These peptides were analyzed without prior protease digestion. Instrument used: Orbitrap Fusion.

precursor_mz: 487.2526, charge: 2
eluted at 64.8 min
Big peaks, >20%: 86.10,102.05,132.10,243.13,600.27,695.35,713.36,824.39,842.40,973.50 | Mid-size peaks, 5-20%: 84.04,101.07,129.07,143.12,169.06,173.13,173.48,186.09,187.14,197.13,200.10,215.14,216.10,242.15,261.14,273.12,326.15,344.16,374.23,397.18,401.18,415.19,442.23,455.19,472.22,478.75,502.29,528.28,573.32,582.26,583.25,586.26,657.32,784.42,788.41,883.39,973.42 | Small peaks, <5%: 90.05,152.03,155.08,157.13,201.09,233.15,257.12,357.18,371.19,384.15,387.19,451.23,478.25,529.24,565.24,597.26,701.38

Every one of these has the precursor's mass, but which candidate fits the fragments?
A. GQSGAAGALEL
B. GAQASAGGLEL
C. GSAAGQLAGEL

GQSGAAGALEL, choice A.

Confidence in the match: 99%
Annotation: 132.10 [y1+], 261.14 [y2+], 374.23 [y3+], 502.29 [y5+], 573.32 [y6+], 701.38 [y8+], 788.41 [y9+], 186.09 [b2+], 273.12 [b3+], 401.18 [b5+], 472.22 [b6+], 529.24 [b7+], 600.27 [b8+], 713.36 [b9+], 842.40 [b10+], 243.13 [y2-H2O+], 169.06 [b2-NH3+], 384.15 [b5-NH3+], 455.19 [b6-NH3+], 582.26 [b8-H2O+], 583.25 [b8-NH3+], 695.35 [b9-H2O+], 824.39 [b10-H2O+], 478.25 [precursor-H2O++], 973.50 [precursor+], 129.07 [internal GA], 200.10 [internal GAA], 216.10 [internal QS], 242.15 [internal GAL], 257.12 [internal GAAG], 344.16 [internal QSGA], 371.19 [internal GALE], 84.04 [Imm-E-H2O], 86.10 [Imm-L/I], 101.07 [Imm-Q], 102.05 [Imm-E]